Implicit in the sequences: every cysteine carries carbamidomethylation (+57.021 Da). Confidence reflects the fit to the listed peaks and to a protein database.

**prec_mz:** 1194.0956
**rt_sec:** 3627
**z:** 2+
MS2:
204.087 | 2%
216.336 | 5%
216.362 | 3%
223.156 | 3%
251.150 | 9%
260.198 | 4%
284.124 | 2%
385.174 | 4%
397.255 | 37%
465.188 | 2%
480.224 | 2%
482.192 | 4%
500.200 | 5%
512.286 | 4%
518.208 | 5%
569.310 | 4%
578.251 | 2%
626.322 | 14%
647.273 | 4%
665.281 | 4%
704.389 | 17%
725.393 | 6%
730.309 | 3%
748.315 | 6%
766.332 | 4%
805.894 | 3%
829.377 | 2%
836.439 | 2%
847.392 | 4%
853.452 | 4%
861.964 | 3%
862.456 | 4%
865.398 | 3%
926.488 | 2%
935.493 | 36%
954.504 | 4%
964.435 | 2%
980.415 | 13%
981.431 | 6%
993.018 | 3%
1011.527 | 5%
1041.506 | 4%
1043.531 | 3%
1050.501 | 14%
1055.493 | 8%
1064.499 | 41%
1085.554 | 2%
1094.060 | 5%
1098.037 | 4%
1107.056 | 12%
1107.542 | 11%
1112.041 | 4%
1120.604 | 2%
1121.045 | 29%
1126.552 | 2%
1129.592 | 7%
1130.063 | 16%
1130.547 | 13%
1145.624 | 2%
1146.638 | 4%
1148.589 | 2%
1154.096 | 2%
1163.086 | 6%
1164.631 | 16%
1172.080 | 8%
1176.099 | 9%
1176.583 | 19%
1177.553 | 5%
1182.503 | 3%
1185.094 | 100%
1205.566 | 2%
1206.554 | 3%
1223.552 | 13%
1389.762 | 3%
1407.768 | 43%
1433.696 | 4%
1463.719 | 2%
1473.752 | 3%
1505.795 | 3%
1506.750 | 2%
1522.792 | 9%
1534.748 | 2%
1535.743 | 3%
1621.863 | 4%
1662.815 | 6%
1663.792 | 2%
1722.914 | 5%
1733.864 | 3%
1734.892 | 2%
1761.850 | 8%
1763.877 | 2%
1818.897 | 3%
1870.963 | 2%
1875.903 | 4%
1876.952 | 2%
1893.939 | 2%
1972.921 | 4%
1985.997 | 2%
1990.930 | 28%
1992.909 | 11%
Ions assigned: y2 = 260.198, y3 = 397.255, y4 = 512.286, y5 = 569.310, y6 = 626.322, y7 = 725.393, y8 = 853.452, y9 = 954.504, y11 = 1164.631, y13 = 1407.768, y13(2+) = 704.389, y14 = 1522.792, y15 = 1621.863, y16 = 1722.914, y16(2+) = 861.964, y17(2+) = 935.493, y18(2+) = 993.018, y19(2+) = 1043.531, y20(2+) = 1094.060, y21(2+) = 1129.592, b5 = 518.208, b6 = 665.281, b7 = 766.332, b8 = 865.398, b9 = 980.415, b11 = 1223.552, b13 = 1433.696, b14 = 1534.748, b15 = 1662.815, b16 = 1761.850, b17 = 1818.897, b18 = 1875.903, b19 = 1990.930, b20(2+) = 1064.499, b21(2+) = 1121.045, y8-NH3 = 836.439, y11-H2O = 1146.638, y13-H2O = 1389.762, y14-NH3 = 1505.795, y17-H2O(2+) = 926.488, y20-NH3(2+) = 1085.554, b3-H2O = 284.124, b4-H2O = 385.174, b5-H2O = 500.200, b6-H2O = 647.273, b7-H2O = 748.315, b8-H2O = 847.392, b11-H2O = 1205.566, b19-H2O = 1972.921, b20-H2O(2+) = 1055.493, b21-H2O(2+) = 1112.041, a14 = 1506.750, a16 = 1733.864, p-H2O(2+) = 1185.094, int(HI-CO) = 223.156, int(HI) = 251.150, b14 13C = 1535.743
Candidate peptides:
- EATTDFTVDSRPLTQVGGDHIK (0.99)
Modifications: none | Calculated mass: 2386.1765 Da | Precursor mass error: +0.1 ppm | Intensity explained: 73% | Precursor neutral mass: 2386.177 Da | Stretches of unproven order: S10-R11, P12-L13

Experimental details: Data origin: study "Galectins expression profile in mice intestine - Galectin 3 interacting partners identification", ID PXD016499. Sample from Mus musculus. Proteins were digested with trypsin. Fragmentation used: HCD.